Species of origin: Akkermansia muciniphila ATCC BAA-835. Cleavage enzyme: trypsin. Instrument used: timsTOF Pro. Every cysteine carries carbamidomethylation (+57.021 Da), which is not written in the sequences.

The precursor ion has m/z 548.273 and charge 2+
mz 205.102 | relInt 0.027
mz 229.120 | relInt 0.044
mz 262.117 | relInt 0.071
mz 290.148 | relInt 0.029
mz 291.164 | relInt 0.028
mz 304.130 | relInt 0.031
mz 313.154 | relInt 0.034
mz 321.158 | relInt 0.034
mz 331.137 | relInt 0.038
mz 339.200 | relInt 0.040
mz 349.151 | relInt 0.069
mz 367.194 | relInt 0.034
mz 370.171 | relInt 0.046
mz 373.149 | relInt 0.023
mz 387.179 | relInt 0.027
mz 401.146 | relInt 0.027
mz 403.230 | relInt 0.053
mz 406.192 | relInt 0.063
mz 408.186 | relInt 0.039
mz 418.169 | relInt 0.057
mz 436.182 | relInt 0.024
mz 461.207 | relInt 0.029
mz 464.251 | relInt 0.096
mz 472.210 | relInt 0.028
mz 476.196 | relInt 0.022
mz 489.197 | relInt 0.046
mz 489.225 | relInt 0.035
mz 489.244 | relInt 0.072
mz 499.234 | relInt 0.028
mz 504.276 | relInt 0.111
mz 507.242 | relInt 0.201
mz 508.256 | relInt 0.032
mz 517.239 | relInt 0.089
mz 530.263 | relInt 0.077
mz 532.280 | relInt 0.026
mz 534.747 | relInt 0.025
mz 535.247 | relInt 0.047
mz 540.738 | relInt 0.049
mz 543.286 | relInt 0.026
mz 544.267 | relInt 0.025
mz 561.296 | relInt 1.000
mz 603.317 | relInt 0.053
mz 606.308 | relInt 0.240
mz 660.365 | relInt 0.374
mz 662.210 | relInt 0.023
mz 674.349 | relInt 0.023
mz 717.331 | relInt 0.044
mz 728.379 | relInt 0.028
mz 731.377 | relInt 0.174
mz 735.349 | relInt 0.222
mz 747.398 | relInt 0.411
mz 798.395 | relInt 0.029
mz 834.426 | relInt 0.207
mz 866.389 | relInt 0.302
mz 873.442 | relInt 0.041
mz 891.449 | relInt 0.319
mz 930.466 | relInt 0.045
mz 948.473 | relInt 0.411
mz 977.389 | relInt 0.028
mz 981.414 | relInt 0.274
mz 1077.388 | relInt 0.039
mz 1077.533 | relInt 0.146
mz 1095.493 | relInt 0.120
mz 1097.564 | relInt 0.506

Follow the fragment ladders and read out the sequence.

Neutral mass 1094.531 Da (precursor m/z 548.273, 2+).

We read the y series from the C-terminus, starting from water plus a proton (19.018):
y2 290.148: +271.130 = a gap, perhaps D + R
y3 403.230: +113.082 = L/I
y4 504.276: +101.046 = T
y5 561.296: +57.020 = G
y6 660.365: +99.069 = V
y7 747.398: +87.033 = S
y8 834.426: +87.028 = S
y9 891.449: +57.023 = G
y10 948.473: +57.024 = G
Whole peptide (MH+) minus the last y ion: 147.07 = F

b series, N-terminal end first, starting from the mass of a proton (1.007):
b(n) 262.117: +261.110 = a gap, perhaps F + N
b(n) 349.151: +87.034 = S
b(n) 436.182: +87.031 = S
b(n) 535.247: +99.065 = V

The steps fix FGGSSVGTL{271.130}, where a mass stands for residues that they leave open. L stands for leucine or isoleucine, which have the same mass.

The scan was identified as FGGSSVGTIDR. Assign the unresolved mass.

- DR: calculated 271.128, observed 271.130
Whole peptide: calculated 1094.536 Da, measured 1094.531.

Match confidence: 99%
Annotation: 262.117: b3, 290.148: y2, 321.158: a4, 331.137: b4-18, 349.151: b4, 403.230: y3, 408.186: a5, 418.169: b5-18, 436.182: b5, 504.276: y4, 517.239: b6-18, 535.247: b6, 543.286: y5-18, 544.267: y5-17, 561.296: y5, 660.365: y6, 747.398: y7, 834.426: y8, 873.442: y9-18, 891.449: y9, 930.466: y10-18, 948.473: y10
Probably mixed in: IDMEVTDSGK/2 at m/z 547.75, with 291.164: y3, 406.192: y4, 489.197: b4, 507.242: y5, 606.308: y6, 735.349: y7, 866.389: y8, 981.414: y9